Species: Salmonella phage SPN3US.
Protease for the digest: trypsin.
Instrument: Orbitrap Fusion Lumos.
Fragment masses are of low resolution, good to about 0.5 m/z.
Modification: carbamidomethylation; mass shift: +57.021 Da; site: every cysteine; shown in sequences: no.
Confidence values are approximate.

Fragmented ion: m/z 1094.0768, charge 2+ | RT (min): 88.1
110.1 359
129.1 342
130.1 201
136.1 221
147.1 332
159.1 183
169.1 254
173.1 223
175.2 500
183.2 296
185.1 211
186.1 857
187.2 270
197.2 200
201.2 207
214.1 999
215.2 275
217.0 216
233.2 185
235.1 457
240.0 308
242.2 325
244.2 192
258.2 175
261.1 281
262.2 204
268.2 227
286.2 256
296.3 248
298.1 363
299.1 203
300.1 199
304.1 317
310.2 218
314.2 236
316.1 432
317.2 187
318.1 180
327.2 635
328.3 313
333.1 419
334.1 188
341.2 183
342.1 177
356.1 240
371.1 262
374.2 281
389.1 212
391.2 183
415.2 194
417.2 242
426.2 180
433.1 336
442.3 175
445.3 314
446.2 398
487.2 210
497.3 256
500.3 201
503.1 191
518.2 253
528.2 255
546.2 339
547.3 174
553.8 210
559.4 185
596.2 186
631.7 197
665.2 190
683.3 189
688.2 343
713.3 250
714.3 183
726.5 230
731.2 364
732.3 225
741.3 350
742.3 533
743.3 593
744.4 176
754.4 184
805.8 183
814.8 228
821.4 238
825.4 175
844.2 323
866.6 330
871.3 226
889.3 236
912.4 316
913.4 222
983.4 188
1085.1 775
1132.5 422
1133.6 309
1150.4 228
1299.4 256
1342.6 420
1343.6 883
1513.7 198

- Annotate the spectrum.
  129.1 y1-18
147.1 y1
217.0 b2-18
235.1 b2
316.1 b3-18
333.1 y3
334.1 b3
415.2 b4-18
433.1 b4
446.2 y4
518.2 a5
528.2 b5-18
546.2 b5
559.4 y5
683.3 b6
688.2 y6
754.4 b7
821.4 y15^2
825.4 b8
1085.1 prec-18^2
1150.4 y10

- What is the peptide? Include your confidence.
  HPVVIHAALVSMEDELLGEK (99%)